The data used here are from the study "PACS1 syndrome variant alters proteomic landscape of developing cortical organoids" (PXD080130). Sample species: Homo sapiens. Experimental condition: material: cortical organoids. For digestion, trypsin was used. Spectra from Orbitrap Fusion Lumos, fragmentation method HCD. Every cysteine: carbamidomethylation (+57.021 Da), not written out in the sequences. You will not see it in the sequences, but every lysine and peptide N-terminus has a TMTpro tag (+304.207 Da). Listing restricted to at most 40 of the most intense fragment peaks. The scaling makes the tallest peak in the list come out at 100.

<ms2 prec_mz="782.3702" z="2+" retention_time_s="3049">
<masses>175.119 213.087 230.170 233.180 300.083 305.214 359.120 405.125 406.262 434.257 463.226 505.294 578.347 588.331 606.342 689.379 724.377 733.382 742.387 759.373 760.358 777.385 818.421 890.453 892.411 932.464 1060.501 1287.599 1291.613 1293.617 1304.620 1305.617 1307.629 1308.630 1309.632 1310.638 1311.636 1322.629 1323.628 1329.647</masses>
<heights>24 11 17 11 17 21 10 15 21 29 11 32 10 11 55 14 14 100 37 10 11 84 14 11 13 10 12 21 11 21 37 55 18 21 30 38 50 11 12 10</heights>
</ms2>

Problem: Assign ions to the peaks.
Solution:
mz,ion
175.119,y1
463.226,y4
777.385,y7
892.411,y8
406.262,b1
759.373,y7-H2O
760.358,y7-NH3
1060.501,y10-H3PO4
689.379,b4-H3PO4
890.453,b6-H3PO4
733.382,prec-H3PO4++
305.214,whole tag

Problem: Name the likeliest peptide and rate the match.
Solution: TVS(ph)DNSLSNSR
Chance of being right: 99%

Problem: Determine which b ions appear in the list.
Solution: b1.

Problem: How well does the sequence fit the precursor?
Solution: The calculated m/z equals 782.3704; accordingly, the error equals -0.2 ppm.